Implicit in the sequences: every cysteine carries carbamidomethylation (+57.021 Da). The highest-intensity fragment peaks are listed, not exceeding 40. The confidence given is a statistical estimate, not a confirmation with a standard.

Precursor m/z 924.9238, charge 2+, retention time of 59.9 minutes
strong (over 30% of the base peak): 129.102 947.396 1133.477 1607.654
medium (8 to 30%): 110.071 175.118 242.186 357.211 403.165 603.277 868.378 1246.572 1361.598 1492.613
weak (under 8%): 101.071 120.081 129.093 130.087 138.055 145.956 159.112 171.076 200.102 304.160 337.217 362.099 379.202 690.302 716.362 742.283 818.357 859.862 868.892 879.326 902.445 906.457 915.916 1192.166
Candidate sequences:
#1 IKDMDLWEQQEEER	99%
PTMs: none; Molecular formula: C78H121N21O29S; Precursor error: -1.6 ppm; Explained intensity: 62%; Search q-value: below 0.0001; Protein's organism: Homo sapiens; Measured neutral mass: 1847.833 Da; Residues the ladder does not order: Q10-E12
Peak identities: y1 at 175.118, y2 at 304.160, y5 at 690.302, y6 at 818.357, y7 at 947.396, y8 at 1133.477, y9 at 1246.572, y10 at 1361.598, y11 at 1492.613, y12 at 1607.654, y13++ at 868.378, b2 at 242.186, b3 at 357.211, b5 at 603.277, b6 at 716.362, b7 at 902.445, y13-NH3++ at 859.862, p-H2O++ at 915.916, DMD internal at 362.099, imm(Q) at 101.071

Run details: This one is from Homo sapiens. Recorded for this sample: material: tumor tissue; clinical group: adamantinomatous craniopharyngioma. For digestion, trypsin was used. Instrument used: Q Exactive Plus. Fragmentation used: HCD.